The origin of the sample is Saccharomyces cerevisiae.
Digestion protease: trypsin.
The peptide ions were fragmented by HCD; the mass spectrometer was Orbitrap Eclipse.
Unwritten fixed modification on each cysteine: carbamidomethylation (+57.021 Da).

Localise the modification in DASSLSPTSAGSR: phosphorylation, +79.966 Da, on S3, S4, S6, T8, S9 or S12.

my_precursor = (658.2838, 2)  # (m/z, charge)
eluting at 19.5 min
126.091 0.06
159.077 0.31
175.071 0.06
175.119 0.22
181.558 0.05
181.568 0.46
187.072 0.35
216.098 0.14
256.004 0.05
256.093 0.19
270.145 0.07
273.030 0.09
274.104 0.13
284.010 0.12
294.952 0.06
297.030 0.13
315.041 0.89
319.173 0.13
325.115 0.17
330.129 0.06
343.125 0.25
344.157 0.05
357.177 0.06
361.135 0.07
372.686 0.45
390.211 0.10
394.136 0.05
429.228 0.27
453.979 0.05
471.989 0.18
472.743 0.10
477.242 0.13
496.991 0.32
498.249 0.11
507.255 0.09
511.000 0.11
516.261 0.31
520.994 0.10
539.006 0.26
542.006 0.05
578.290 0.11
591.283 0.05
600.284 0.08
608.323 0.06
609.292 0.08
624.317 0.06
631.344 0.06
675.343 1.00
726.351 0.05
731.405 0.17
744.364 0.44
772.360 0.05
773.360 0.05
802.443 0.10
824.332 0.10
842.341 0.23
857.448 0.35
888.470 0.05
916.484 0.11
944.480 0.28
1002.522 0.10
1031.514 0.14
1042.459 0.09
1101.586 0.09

Site: S6. Peptide: DASSLS[Phospho]PTSAGSR. Looking at b4 at 361.135 and y8 at 842.341, the match is with S6, not with S4. Ion evidence (y6 at 578.290 and y7 at 675.343) fits S6, not T8. A modification at S6 accounts for b3 at 274.104, y8 at 842.341 and y10 at 1042.459, whereas one at S3 does not.

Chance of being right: 99%
Peak assignments:
mz,ion
675.343,y7
372.686,y8-98(2+)
744.364,y8-98
187.072,b2
857.448,y9-98
516.261,y11-98(2+)
159.077,a2
944.480,y10-98
429.228,y9-98(2+)
343.125,b4-18
842.341,y8
175.119,y1
256.093,b3-18
216.098,int. SAG
1031.514,y11-98
274.104,b3
477.242,y5
319.173,y3
578.290,y6
824.332,y8-18
472.743,y10-98(2+)
390.211,y4
1042.459,y10
609.292,prec-98(2+)
361.135,b4
357.177,int. PTSA
175.071,int. SS